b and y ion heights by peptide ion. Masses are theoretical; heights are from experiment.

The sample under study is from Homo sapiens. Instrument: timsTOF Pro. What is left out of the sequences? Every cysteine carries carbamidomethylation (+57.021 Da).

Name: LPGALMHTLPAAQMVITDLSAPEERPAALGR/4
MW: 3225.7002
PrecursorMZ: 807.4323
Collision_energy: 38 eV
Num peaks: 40
268.166 53 b3
339.203 20 b4
411.221 52 b8++
452.287 32 b5
467.763 38 b9++
516.289 59 b10++
548.299 45 y10++
551.807 67 b11++
583.327 31 b6
583.817 44 y11++
584.352 36 y6
587.326 35 b12++
627.333 65 y12++
651.355 56 b13++
683.875 54 y13++
716.876 46 b14++
720.386 25 b7
741.389 66 y14++
766.410 48 b15++
791.913 52 y15++
821.434 53 b8
848.455 98 y16++
869.495 29 y8
873.476 52 b17++
897.989 100 y17++
934.518 39 b9
963.509 59 y18++
998.538 29 y9
1027.539 24 y19++
1031.047 11 b20++
1031.571 38 b10
1063.057 39 y20++
1095.591 16 y10
1098.576 31 y21++
1102.608 29 b11
1147.102 26 y22++
1173.645 45 b12
1203.644 42 y23++
1301.703 36 b13
1432.744 18 b14

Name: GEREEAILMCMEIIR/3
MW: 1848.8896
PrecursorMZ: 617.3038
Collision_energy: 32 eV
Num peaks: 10
401.287 100 y3
530.330 62 y4
661.370 55 y5
672.295 98 b6
754.370 98 y12++
785.379 19 b7
821.401 42 y6
898.463 73 b8
952.441 69 y7
1029.503 15 b9

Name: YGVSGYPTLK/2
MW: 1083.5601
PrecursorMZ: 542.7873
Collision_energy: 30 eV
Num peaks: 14
221.092 5 b2
260.197 8 y2
320.160 8 b3
361.245 6 y3
407.193 4 b4
458.297 47 y4
464.214 4 b5
621.361 12 y5
627.277 2 b6
678.382 40 y6
765.414 100 y7
825.378 3 b8
864.483 14 y8
921.504 30 y9

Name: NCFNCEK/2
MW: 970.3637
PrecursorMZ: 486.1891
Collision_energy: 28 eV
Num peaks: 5
422.149 38 b3
436.186 71 y3
550.229 100 y4
697.297 47 y5
857.328 66 y6

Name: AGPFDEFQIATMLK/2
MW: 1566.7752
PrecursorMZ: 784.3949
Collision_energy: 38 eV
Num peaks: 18
226.119 42 b3
260.197 96 y2
391.237 55 y3
488.214 62 b5
492.285 100 y4
563.322 66 y5
617.257 21 b6
676.406 27 y6
764.325 44 b7
804.465 68 y7
892.384 36 b8
951.533 35 y8
1005.468 39 b9
1076.505 29 b10
1080.576 49 y9
1177.552 34 b11
1195.603 50 y10
1342.671 36 y11

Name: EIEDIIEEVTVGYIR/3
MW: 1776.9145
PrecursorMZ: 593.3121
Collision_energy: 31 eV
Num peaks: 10
372.177 47 b3
451.266 39 y3
487.203 55 b4
508.288 64 y4
600.288 67 b5
607.356 65 y5
708.404 100 y6
807.472 43 y7
842.414 74 b7
936.515 39 y8

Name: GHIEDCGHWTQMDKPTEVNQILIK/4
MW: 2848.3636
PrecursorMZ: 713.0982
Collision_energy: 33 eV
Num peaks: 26
195.088 74 b2
260.197 63 y2
308.172 100 b3
373.281 71 y3
437.214 52 b4
453.680 54 b8++
546.719 51 b9++
577.843 47 y10++
597.243 66 b10++
699.404 49 y12++
728.466 49 y6
764.924 45 y13++
769.293 30 b7
784.306 52 b13++
827.535 36 y7
828.953 24 y14++
879.477 42 y15++
906.352 36 b8
972.517 37 y16++
1041.046 36 y17++
1057.625 28 y9
1092.432 29 b9
1118.481 43 b19++
1154.678 23 y10
1182.510 43 b20++
1321.538 36 b11

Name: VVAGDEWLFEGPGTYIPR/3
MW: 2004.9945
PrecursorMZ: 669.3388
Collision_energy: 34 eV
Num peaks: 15
272.172 45 y2
385.256 77 y3
402.224 76 y7++
430.735 100 y8++
548.319 65 y4
571.272 50 b6
649.367 16 y5
706.388 65 y6
757.352 46 b7
803.441 94 y7
860.462 97 y8
870.436 28 b8
989.505 86 y9
1136.573 51 y10
1249.658 49 y11

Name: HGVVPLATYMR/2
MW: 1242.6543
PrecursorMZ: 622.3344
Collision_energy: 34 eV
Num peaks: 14
195.088 36 b2
294.156 35 b3
393.224 20 b4
469.223 28 y3
490.277 38 b5
570.270 30 y4
603.361 25 b6
641.308 17 y5
754.392 18 y6
851.444 100 y7
950.513 47 y8
1049.581 35 y9
1069.550 16 b10
1106.603 44 y10